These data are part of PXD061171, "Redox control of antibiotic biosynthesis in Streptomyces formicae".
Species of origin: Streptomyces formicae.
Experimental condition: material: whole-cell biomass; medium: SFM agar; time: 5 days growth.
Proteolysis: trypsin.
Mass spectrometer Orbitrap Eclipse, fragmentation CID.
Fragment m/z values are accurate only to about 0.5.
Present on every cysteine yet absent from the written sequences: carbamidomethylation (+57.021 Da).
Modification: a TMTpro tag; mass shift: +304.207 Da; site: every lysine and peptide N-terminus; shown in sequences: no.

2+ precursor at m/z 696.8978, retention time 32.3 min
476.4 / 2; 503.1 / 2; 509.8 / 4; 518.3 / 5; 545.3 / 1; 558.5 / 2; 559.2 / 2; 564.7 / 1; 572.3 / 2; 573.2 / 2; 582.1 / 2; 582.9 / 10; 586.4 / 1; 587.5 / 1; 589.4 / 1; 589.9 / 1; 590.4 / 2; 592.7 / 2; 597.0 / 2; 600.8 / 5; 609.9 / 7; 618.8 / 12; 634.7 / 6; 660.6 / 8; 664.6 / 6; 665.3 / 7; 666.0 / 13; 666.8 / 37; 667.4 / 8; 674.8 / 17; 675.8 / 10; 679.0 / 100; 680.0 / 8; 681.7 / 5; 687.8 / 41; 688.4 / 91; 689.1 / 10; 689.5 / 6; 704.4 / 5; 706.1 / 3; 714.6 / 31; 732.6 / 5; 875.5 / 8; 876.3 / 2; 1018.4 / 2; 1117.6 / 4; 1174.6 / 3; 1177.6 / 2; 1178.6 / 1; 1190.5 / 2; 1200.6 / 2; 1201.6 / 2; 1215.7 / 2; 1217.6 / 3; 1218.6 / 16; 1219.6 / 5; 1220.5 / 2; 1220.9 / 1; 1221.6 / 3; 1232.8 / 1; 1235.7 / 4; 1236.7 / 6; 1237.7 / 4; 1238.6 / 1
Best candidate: GRGEVSQVTR
Probability correct: 99%
Modifications: only the fixed ones
Formula: C51[13C]7H102N18[15N]2O19
Monoisotopic mass: 1391.7806 Da
Precursor error: +0.3 ppm
Share of listed intensity explained: 25%
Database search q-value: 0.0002
Taxon: Streptomyces formicae
Measured neutral mass: 1391.781 Da
Order taken from the database: G1-R2, G3-E4, V5-Q7
Fragment ions: b2 (518.3) | y5-H2O (572.3) | precursor-H2O^2 (688.4) | b4 (704.4) | y8 (875.5) | y8+i (876.3) | b7 (1018.4) | b8 (1117.6) | b9 (1218.6) | b9+i (1219.6)